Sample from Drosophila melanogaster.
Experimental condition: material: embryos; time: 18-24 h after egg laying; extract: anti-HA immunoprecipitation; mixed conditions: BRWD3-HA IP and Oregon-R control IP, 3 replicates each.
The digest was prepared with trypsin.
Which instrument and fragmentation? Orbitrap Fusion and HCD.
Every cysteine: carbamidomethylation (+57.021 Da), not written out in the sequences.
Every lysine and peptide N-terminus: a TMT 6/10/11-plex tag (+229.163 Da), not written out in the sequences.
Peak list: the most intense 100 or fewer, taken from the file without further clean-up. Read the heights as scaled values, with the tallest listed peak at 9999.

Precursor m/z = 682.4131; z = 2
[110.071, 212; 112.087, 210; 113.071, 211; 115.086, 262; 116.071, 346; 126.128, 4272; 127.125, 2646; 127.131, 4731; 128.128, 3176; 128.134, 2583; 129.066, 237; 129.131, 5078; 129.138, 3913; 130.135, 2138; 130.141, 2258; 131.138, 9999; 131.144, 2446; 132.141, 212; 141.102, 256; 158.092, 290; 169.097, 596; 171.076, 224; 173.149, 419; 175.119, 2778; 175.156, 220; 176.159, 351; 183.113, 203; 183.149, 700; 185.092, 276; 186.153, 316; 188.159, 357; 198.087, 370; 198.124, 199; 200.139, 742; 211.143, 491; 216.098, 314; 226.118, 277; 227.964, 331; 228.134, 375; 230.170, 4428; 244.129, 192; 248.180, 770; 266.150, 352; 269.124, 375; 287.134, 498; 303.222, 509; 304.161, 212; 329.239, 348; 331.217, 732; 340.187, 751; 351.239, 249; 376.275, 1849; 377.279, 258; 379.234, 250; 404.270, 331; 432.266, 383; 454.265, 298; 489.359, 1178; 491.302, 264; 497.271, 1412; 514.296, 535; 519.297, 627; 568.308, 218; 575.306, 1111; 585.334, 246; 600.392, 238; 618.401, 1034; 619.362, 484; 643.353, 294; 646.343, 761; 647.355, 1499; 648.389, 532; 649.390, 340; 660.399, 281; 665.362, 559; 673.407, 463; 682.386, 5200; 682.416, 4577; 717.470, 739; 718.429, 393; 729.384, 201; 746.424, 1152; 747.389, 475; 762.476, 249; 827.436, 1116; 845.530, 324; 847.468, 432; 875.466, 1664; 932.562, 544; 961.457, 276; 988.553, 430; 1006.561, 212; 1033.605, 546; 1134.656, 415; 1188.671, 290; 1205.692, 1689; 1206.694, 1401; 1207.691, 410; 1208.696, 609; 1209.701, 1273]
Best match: TTSQVELK
Reliability: near certain
Monoisotopic mass: 1362.8124 Da
Precursor error: -0.6 ppm
Intensity explained: 66%
Protein: non-specific serine/threonine protein kinase (sti, M9PI41)
Species: Drosophila melanogaster
Neutral mass: 1362.812 Da
Stretches of unproven order: none
Matched peaks: {"126.128": "reporter", "127.125": "reporter", "127.131": "reporter", "128.128": "reporter", "128.134": "reporter", "129.131": "reporter", "129.138": "reporter", "130.135": "reporter", "130.141": "reporter", "131.138": "reporter", "131.144": "reporter", "132.141": "reporter M+1", "230.170": "tag ion", "303.222": "a(1)", "331.217": "b(1)", "376.275": "y(1)", "377.279": "y(1) M+1", "404.270": "a(2)", "432.266": "b(2)", "489.359": "y(2)", "491.302": "a(3)", "519.297": "b(3)", "600.392": "y(3)-H2O", "618.401": "y(3)", "619.362": "a(4)", "647.355": "b(4)", "673.407": "prec-H2O 2+", "682.416": "prec 2+", "717.470": "y(4)", "718.429": "a(5)", "746.424": "b(5)", "845.530": "y(5)", "847.468": "a(6)", "875.466": "b(6)", "932.562": "y(6)", "988.553": "b(7)", "1033.605": "y(7)"}